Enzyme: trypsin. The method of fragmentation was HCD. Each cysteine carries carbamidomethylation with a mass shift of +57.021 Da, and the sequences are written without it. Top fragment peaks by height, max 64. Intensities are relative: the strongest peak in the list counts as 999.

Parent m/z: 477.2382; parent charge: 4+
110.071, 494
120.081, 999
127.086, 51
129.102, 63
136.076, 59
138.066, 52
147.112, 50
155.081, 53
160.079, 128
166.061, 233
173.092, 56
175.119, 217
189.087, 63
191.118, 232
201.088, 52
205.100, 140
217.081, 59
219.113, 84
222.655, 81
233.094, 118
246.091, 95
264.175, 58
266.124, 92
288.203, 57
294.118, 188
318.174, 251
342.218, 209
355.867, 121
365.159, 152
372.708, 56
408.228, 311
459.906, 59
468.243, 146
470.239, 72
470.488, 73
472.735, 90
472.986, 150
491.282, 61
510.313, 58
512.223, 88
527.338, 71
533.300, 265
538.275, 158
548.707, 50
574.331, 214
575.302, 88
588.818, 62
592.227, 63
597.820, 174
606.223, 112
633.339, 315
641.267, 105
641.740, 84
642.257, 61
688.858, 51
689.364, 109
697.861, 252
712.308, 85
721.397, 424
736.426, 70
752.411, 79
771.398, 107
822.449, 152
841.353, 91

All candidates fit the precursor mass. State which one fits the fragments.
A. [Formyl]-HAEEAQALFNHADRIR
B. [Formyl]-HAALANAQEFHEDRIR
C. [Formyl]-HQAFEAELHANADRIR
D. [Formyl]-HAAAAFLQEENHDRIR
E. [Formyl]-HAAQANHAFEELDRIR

Option C. Counting the matched b and y ions gives 4 for A, 4 for B, 20 for C, 5 for D and 4 for E.

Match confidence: 85%
Peak annotations:
- imm. F, 120.081
- imm. H, 110.071
- y11²⁺, 633.339
- y7²⁺, 408.228
- y9²⁺, 533.300
- y12²⁺, 697.861
- y8³⁺, 318.174
- b1, 166.061
- internal-AF-CO, 191.118
- y1, 175.119
- b2, 294.118
- y10²⁺, 597.820
- y14³⁺, 538.275
- b3, 365.159
- p-NH3⁴⁺, 472.986
- y8-NH3²⁺, 468.243
- y9³⁺, 355.867
- y13²⁺, 771.398
- b5, 641.267
- a2, 266.124
- b7, 841.353
- p-H2O⁴⁺, 472.735
- b4, 512.223
- b6, 712.308
- internal-AF, 219.113
- y3²⁺, 222.655
- y10-H2O²⁺, 588.818
- y2, 288.203
- internal-EA-CO, 173.092
- y6²⁺, 372.708
- a1, 138.066
- internal-EA, 201.088
- y12-H2O²⁺, 688.858